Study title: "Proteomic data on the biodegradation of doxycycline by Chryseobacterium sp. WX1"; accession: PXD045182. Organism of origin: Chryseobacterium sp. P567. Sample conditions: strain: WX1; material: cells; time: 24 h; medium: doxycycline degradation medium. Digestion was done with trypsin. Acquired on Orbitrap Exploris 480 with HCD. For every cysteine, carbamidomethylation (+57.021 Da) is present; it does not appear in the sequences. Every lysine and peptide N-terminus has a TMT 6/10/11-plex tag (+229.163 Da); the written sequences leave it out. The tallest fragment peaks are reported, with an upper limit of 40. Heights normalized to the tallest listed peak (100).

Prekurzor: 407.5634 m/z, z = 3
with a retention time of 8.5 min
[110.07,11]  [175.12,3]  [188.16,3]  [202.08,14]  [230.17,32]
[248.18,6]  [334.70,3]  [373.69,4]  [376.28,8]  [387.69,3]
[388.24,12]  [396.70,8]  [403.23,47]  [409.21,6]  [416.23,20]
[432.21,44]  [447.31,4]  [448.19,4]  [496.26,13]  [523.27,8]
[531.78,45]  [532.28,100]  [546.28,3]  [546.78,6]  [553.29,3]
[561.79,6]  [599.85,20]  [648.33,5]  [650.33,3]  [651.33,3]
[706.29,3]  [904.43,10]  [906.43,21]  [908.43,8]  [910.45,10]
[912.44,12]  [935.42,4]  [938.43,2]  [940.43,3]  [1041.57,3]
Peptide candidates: no peptide assigned
Neutral mass: 1219.668 Da